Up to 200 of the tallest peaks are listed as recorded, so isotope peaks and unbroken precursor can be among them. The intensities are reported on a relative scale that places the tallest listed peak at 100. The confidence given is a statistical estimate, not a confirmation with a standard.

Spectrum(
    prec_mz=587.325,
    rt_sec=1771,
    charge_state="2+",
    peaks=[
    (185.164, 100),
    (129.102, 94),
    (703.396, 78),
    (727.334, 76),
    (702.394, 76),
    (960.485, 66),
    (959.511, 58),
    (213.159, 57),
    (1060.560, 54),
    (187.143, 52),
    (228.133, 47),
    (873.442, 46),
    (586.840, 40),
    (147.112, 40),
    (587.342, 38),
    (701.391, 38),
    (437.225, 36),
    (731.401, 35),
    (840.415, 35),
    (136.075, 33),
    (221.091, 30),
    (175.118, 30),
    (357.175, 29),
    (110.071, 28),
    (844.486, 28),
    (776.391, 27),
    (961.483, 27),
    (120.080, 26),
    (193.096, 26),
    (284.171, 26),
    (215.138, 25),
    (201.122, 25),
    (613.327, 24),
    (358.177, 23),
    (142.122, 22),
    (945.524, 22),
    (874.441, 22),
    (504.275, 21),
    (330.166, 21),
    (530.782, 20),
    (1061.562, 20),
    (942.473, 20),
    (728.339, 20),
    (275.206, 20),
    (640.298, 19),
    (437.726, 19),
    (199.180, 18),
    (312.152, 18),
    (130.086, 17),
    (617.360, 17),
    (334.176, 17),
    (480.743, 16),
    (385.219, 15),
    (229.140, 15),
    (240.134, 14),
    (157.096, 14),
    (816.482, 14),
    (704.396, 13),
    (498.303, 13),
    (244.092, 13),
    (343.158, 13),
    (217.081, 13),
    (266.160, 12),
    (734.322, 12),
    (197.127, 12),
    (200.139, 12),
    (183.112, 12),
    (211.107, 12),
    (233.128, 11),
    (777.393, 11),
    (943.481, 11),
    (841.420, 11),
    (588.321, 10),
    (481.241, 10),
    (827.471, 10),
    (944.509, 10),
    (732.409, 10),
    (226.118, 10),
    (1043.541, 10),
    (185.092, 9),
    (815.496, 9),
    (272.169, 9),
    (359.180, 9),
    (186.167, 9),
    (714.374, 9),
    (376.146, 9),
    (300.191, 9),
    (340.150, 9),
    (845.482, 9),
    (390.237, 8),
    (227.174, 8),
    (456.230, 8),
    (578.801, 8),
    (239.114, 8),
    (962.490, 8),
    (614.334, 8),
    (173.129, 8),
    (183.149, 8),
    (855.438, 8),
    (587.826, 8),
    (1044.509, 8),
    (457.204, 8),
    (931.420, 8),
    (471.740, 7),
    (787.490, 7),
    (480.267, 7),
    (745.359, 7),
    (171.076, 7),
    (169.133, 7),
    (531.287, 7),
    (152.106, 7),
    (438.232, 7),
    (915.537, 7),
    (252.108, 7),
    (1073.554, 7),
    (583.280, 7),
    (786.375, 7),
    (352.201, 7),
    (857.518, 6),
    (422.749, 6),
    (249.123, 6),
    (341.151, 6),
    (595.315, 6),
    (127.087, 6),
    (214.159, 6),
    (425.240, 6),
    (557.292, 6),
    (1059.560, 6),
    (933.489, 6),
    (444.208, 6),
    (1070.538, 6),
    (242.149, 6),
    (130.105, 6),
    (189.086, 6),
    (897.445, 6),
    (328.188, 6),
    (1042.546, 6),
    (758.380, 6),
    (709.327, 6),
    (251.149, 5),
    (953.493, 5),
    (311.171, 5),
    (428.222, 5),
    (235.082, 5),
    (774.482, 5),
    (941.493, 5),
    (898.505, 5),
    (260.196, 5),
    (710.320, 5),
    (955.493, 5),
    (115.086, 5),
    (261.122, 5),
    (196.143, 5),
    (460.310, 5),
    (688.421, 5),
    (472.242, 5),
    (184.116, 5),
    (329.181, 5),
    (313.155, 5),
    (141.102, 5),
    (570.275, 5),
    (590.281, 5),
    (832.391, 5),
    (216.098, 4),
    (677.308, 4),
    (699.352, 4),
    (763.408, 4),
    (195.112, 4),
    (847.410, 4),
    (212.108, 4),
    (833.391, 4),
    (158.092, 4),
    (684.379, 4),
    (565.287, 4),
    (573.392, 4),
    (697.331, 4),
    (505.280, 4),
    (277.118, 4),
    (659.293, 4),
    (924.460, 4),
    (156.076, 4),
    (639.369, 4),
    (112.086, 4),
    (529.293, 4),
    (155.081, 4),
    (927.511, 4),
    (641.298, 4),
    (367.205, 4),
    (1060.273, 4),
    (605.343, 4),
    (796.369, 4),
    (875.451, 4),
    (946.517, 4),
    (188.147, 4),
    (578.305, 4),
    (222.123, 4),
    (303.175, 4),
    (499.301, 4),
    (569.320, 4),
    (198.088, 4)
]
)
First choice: ITDLNLNDKK, probability 0.99
Molecular formula: C50H88N14O18
Explained intensity: 24%
Bonds covered: 9 of 9
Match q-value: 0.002
Precursor neutral mass: 1172.635 Da
Residues whose order the peaks leave open: none
Labelled peaks: 129.10 (y1-H2O), 130.09 (y1-NH3), 130.11 (y1-H2O iso1), 147.11 (y1), 187.14 (a2), 188.15 (a2 iso1), 197.13 (b2-H2O), 215.14 (b2), 275.21 (y2), 312.15 (b3-H2O), 313.16 (b3-H2O iso1), 330.17 (b3), 343.16 (internal-DLN), 390.24 (y3), 422.75 (y7²⁺), 425.24 (b4-H2O), 444.21 (internal-TDLN), 457.20 (internal-NLND), 504.28 (y4), 505.28 (y4 iso1), 529.29 (a5), 530.78 (y9²⁺), 531.29 (y9²⁺ iso1), 557.29 (b5), 617.36 (y5), 714.37 (y6-NH3), 731.40 (y6), 732.41 (y6 iso1), 844.49 (y7), 845.48 (y7 iso1), 941.49 (y8-H2O), 959.51 (y8), 1042.55 (y9-H2O), 1043.54 (y9-NH3), 1060.56 (y9), 1061.56 (y9 iso1)

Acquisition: Digest: trypsin. Peptides were fragmented with HCD and the spectra were recorded on Orbitrap Exploris 480.